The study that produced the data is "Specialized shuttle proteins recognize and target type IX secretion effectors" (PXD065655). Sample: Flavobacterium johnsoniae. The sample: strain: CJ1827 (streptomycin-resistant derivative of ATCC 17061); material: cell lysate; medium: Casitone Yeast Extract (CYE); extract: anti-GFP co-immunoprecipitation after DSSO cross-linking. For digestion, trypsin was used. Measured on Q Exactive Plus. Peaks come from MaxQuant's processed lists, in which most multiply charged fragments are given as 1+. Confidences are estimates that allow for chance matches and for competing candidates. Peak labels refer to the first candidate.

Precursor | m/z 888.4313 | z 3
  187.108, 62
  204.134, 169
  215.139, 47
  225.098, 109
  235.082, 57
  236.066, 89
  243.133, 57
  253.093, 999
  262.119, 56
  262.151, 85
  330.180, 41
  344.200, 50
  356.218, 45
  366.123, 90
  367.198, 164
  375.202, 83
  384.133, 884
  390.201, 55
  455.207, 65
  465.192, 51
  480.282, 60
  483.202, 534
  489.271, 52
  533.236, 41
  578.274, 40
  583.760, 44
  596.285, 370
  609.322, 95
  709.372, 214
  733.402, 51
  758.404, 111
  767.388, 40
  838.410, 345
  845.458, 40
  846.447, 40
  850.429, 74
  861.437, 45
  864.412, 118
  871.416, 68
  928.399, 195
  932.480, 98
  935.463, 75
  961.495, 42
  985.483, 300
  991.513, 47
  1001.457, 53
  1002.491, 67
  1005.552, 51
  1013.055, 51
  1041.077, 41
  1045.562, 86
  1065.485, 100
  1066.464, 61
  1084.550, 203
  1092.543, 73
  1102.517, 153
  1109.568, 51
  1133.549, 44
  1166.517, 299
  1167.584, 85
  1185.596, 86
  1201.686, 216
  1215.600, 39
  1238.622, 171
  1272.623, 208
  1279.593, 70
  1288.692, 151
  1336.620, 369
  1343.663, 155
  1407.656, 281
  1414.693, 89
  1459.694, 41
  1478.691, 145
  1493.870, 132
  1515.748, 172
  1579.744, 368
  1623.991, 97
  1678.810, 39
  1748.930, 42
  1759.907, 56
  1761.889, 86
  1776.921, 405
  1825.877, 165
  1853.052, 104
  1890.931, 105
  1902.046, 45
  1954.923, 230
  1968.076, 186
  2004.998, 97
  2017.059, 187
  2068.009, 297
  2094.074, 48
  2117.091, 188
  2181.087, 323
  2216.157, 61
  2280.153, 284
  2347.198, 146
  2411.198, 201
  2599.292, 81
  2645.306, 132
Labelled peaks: none made
Suggested sequence: unassigned
Neutral mass: 2662.272 Da